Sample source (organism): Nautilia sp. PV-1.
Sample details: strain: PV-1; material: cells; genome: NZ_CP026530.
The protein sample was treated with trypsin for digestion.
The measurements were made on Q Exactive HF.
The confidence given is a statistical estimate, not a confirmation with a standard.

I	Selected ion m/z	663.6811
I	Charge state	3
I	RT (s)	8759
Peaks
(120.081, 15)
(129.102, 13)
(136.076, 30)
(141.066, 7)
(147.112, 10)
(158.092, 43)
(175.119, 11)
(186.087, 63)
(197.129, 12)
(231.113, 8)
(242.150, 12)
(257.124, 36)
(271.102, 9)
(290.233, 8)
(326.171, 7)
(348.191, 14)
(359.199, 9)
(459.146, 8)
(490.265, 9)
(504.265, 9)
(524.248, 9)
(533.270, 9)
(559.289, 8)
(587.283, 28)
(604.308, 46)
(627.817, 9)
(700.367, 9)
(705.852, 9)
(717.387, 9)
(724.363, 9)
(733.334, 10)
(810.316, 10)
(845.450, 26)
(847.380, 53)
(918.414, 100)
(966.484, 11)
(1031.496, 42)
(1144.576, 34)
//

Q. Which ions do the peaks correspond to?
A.
| m/z | ion |
|---|---|
| 147.112 | y1 |
| 504.265 | y4 |
| 733.334 | y6 |
| 847.380 | y7 |
| 918.414 | y8 |
| 1031.496 | y9 |
| 1144.576 | y10 |
| 186.087 | b2 |
| 257.124 | b3 |
| 533.270 | b5 |
| 604.308 | b6 |
| 717.387 | b7 |
| 845.450 | b8 |
| 129.102 | y1-H2O |
| 627.817 | y11-H2O(2+) |
| 587.283 | b6-NH3 |
| 700.367 | b7-NH3 |
| 158.092 | a2 |
| 242.150 | LQ internal |
| 348.191 | AYL internal |
| 459.146 | NNDD internal |
| 136.076 | imm Y |

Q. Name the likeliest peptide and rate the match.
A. NAAYLALQILANNDDELK (confident, 99%)

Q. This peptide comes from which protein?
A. N5-carboxyaminoimidazole ribonucleotide mutase (purE, B9L665, Nautilia profundicola), residues 122 to 139.

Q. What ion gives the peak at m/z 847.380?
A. m/z 847.380 is identified as y7, representing the last 7 residues (NNDDELK), charge 1+.

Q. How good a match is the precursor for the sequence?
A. By calculation the m/z is 663.6811, which means an error of 0.0 ppm.